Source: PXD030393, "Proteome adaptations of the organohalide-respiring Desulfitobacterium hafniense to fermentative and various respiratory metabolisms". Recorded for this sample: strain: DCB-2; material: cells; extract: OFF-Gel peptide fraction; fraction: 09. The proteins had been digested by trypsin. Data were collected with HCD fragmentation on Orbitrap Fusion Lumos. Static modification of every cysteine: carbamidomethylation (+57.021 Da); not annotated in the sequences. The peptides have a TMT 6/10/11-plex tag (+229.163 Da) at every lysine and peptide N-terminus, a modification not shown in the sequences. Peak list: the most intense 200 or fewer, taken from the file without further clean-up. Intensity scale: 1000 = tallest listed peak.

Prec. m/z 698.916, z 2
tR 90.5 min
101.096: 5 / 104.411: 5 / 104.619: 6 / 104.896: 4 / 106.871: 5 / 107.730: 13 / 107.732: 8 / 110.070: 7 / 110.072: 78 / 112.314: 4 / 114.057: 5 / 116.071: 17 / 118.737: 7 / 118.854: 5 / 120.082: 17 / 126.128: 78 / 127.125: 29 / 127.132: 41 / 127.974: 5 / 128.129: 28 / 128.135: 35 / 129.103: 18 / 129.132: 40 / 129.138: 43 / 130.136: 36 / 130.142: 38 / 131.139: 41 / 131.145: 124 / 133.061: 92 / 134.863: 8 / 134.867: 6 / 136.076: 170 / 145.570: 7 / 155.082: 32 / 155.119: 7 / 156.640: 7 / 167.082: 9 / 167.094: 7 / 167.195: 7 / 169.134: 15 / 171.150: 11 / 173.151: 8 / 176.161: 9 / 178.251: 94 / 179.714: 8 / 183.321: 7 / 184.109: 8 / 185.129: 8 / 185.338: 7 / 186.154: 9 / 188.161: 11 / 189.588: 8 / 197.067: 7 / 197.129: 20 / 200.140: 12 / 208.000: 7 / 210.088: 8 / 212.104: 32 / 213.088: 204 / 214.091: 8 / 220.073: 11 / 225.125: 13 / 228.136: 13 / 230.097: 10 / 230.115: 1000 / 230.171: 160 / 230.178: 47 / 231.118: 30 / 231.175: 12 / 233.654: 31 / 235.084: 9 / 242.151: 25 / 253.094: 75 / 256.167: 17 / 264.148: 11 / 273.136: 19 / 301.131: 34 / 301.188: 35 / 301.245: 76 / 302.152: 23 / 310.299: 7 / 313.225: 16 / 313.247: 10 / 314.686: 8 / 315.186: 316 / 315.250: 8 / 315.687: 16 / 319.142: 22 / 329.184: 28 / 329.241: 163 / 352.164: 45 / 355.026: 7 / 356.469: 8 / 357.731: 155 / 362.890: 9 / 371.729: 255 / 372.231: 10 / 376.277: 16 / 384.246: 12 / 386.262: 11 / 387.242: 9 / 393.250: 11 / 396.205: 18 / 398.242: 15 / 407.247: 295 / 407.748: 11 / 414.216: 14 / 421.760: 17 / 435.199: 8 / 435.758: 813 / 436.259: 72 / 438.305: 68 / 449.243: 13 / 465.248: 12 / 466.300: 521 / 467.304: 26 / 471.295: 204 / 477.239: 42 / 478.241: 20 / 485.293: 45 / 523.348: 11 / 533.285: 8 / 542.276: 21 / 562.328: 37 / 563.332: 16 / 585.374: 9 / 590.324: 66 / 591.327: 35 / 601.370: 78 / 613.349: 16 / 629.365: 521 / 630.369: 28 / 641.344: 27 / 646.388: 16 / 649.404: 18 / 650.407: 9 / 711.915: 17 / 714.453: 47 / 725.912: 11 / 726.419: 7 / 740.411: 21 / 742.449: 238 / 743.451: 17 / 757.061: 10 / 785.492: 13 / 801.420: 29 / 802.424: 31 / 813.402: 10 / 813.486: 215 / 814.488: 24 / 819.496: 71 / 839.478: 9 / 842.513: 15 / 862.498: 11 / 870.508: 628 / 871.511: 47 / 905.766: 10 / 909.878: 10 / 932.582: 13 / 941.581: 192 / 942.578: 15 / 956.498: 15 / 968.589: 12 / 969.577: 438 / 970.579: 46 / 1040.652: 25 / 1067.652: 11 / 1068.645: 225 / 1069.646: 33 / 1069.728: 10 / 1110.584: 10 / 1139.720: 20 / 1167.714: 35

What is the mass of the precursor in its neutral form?
Neutral mass = 2 × (m/z − 1.00728) = 1395.817 Da.

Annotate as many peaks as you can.
m/z 133.061: y1 +N
m/z 230.115: y2 +P
m/z 329.184: y3 +V
m/z 329.241: b1 +V
m/z 466.300: b2 +H
m/z 629.365: b3 +Y
m/z 742.449: b4 +L
m/z 813.486: b5 +A
m/z 407.247: b5^2
m/z 870.508: b6 +G
m/z 435.758: b6^2
m/z 969.577: b7 +V
m/z 485.293: b7^2
m/z 1068.645: b8 +V
m/z 1167.714: b9 +V
m/z 212.104: y2-H2O
m/z 213.088: y2-NH3
m/z 398.242: b5-H2O^2
m/z 301.245: a1
m/z 438.305: a2
m/z 601.370: a3
m/z 714.453: a4
m/z 785.492: a5
m/z 842.513: a6
m/z 941.581: a7
m/z 1040.652: a8
m/z 1139.720: a9
m/z 169.134: internal-VP-CO
m/z 185.129: internal-LA
m/z 197.129: internal-VP
m/z 228.136: internal-AGV
m/z 242.151: internal-LAG
m/z 256.167: internal-GVV
m/z 273.136: internal-HY-CO
m/z 301.131: internal-HY
m/z 414.216: internal-HYL
m/z 110.072: immonium H
m/z 136.076: immonium Y
m/z 230.171: cleaved tag
m/z 126.128: tag reporter
m/z 127.125: tag reporter
m/z 127.132: tag reporter
m/z 128.129: tag reporter
m/z 128.135: tag reporter
m/z 129.132: tag reporter
m/z 129.138: tag reporter
m/z 130.136: tag reporter
m/z 130.142: tag reporter
m/z 131.139: tag reporter
m/z 131.145: tag reporter
m/z 214.091: y2-NH3+i
m/z 231.118: y2+i
m/z 231.175: cleaved tag+i
m/z 407.748: b5^2+i
m/z 436.259: b6^2+i
m/z 467.304: b2+i
m/z 630.369: b3+i
m/z 743.451: b4+i
m/z 814.488: b5+i
m/z 871.511: b6+i
m/z 942.578: a7+i
m/z 970.579: b7+i
m/z 1069.646: b8+i

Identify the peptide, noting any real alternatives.
VHYLAGVVVPN, probability 0.99

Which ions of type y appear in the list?
y1, y2 and y3.

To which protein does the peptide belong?
D-alanine--D-alanyl carrier protein ligase (dltA, B8FZF0), residues 441 to 451.

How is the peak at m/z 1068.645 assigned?
m/z 1068.645 is labelled b8, which refers to the first 8 residues (VHYLAGVV), charge 1+.